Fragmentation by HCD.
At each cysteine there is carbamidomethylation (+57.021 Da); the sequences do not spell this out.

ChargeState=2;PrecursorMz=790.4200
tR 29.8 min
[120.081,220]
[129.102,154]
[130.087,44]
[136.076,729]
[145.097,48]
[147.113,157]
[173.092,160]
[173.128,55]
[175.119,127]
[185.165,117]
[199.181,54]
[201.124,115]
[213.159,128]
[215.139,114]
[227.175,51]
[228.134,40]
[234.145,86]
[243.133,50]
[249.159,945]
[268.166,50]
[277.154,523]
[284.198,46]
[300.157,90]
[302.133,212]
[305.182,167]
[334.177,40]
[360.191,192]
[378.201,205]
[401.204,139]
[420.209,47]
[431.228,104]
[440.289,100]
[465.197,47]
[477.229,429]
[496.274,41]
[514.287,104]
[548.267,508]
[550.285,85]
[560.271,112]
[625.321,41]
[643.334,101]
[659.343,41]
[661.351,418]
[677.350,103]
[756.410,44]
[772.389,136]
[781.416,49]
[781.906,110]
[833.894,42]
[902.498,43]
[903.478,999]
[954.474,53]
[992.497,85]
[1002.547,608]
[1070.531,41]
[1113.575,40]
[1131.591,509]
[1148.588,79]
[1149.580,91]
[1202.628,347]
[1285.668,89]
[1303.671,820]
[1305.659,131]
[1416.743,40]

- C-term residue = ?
  Lysine, symbol K.

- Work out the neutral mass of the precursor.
  1578.825 Da [(m/z − 1.00728) × 2].

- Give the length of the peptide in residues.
  15 residues in total.

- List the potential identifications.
  YLTAEVLELAGN(+0.98)ASK, probability 99%

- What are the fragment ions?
    129.102 y1-H2O
  130.087 y1-NH3
  136.076 immonium Y
  145.097 internal-TA-CO
  147.113 y1
  173.092 internal-TA
  185.165 internal-VL-CO
  213.159 internal-VL
  215.139 internal-LT
  234.145 y2
  243.133 internal-LE
  249.159 a2
  277.154 b2
  300.157 internal-AEV
  302.133 internal-TAE
  305.182 y3
  360.191 b3-H2O
  378.201 b3
  401.204 internal-TAEV
  420.209 y4
  431.228 b4-H2O
  477.229 y5
  548.267 y6
  560.271 b5-H2O
  643.334 y7-H2O
  659.343 b6-H2O
  661.351 y7
  677.350 b6
  772.389 y8-H2O
  781.416 precursor-H2O²⁺
  781.906 precursor-NH3²⁺
  903.478 y9
  1002.547 y10
  1113.575 y11-H2O
  1131.591 y11
  1202.628 y12
  1285.668 y13-H2O
  1303.671 y13

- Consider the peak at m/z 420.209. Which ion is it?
  m/z 420.209 is identified as y4, representing the last 4 residues (NASK), charge 1+.